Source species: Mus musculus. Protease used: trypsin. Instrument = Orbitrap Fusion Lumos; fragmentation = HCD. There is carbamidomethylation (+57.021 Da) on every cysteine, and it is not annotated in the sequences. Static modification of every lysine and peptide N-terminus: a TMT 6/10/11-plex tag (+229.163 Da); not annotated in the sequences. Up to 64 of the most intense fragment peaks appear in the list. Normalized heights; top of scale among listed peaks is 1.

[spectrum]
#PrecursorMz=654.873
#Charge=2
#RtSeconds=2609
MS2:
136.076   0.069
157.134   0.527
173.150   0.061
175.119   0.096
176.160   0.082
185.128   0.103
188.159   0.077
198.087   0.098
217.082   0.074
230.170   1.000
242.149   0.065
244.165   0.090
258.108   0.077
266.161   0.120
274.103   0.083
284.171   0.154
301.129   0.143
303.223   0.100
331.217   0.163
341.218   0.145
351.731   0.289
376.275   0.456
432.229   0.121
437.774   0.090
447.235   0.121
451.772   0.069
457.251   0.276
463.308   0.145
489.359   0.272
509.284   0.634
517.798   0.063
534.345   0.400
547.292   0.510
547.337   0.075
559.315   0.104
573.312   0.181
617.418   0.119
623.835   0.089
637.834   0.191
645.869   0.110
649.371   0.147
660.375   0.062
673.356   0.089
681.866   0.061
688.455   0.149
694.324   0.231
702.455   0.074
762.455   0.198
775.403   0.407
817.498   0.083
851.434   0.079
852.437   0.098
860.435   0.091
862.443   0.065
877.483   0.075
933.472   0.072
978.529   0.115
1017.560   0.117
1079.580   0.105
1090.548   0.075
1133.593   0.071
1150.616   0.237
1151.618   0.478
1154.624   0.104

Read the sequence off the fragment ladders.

The precursor has m/z 654.873 and charge 2+, which gives a neutral mass of 1307.731 Da.

The y series is read from the C-terminus and starts from water plus a proton (19.018):
y1 376.275: +357.257 = K(+229.16)
y2 463.308: +87.033 = S
y3 534.345: +71.037 = A
y4 649.371: +115.026 = D
y5 762.455: +113.084 = L/I
y6 877.483: +115.028 = D
y7 978.529: +101.046 = T
What remains between the final y ion and the whole peptide (MH+)? 330.21 = T with the terminal +229.16

b series, reading in from the N-terminus, initial value a proton (1.007):
b1 331.217: +330.210 = T with the terminal +229.16
b3 547.292: +216.075 = a gap that may be D + T, or E + S (this step gives no order)
b4 660.375: +113.083 = L/I
b5 775.403: +115.028 = D
b7 933.472: +158.069 = a gap that may be A + S, or G + T (this step gives no order)
Gap from the last b ion to MH+ - H2O: 357.26 = K(+229.16)

Record: peptide TTDLDASK, matched; mass 1307.734 Da, calculated. The ladders do not distinguish L from I.

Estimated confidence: confident, 99%
Ion assignments: 230.170 intact tag; 274.103 int(DAS); 303.223 a1; 331.217 b1; 376.275 y1; 463.308 y2; 534.345 y3; 547.292 b3; 645.869 prec-18(2+); 649.371 y4; 660.375 b4; 762.455 y5; 775.403 b5; 877.483 y6; 933.472 b7; 978.529 y7